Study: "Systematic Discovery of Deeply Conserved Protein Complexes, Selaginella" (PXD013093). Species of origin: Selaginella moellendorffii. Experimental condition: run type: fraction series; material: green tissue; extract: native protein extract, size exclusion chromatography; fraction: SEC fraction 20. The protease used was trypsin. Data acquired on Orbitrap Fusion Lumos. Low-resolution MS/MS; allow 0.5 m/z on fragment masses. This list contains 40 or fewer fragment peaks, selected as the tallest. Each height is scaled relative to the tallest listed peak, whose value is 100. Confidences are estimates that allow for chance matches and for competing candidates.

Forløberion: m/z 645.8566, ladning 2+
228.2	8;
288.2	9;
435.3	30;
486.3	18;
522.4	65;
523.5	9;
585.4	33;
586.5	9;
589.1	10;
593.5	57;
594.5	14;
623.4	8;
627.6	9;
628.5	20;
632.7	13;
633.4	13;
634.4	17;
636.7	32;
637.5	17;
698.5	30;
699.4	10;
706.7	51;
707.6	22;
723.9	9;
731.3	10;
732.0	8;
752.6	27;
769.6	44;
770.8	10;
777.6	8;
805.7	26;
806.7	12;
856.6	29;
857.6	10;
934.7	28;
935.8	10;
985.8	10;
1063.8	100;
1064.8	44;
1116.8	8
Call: NIEEVIASFLR
Match confidence: near certain
Elemental formula: C58H95N15O18
Calculated mass: 1289.6980 Da
Mass error: +0.5 ppm
Observed mass: 1289.699 Da
Marked peaks:
228.2 → b_2
435.3 → y_3
486.3 → b_4
522.4 → y_4
523.5 → y_4 M+1
585.4 → b_5
586.5 → b_5 M+1
589.1 → y_10^2
593.5 → y_5
594.5 → y_5 M+1
636.7 → precursor-H2O^2
698.5 → b_6
699.4 → b_6 M+1
706.7 → y_6
707.6 → y_6 M+1
752.6 → b_7-NH3
769.6 → b_7
770.8 → b_7 M+1
805.7 → y_7
806.7 → y_7 M+1
856.6 → b_8
857.6 → b_8 M+1
934.7 → y_8
935.8 → y_8 M+1
1063.8 → y_9
1064.8 → y_9 M+1
1116.8 → b_10